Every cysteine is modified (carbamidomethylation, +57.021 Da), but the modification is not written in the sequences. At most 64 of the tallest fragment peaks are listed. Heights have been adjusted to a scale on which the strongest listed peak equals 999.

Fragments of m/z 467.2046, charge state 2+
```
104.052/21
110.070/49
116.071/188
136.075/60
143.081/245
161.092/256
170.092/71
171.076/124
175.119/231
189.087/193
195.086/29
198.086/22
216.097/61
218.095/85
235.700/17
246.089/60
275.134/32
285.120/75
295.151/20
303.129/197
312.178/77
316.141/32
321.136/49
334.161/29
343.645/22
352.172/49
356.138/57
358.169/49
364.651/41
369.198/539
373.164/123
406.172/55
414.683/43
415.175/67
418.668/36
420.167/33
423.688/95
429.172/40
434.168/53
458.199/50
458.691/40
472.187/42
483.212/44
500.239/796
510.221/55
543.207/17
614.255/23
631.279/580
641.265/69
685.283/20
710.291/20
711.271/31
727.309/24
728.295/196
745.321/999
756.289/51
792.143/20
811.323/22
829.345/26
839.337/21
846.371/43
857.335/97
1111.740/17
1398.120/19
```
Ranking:
#1 STNMMGHR, confident
Modifications: none | Monoisotopic mass: 932.3957 Da | Matched intensity: 79% | Cleavages seen: 7 of 7 | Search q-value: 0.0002 | Residues the ladder does not order: none
Interpreted peaks:
175.12,y1
312.18,y2
369.20,y3
500.24,y4
631.28,y5
316.14,y5^2
745.32,y6
373.16,y6^2
846.37,y7
423.69,y7^2
189.09,b2
303.13,b3
434.17,b4
295.15,y2-NH3
352.17,y3-NH3
483.21,y4-NH3
614.26,y5-NH3
728.30,y6-NH3
364.65,y6-NH3^2
829.35,y7-NH3
414.68,y7-H2O^2
415.18,y7-NH3^2
171.08,b2-H2O
285.12,b3-H2O
161.09,a2
275.13,a3
406.17,a4
458.20,prec-H2O^2
458.69,prec-NH3^2
195.09,int GH
198.09,int TN-H2O
216.10,int TN
218.10,int NM-CO
246.09,int NM
104.05,Imm-M
110.07,Imm-H

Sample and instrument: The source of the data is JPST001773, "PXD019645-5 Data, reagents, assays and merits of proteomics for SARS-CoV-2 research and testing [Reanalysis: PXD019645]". Digestion of the proteins employed trypsin. Measurements were performed with Orbitrap Fusion Lumos as the instrument.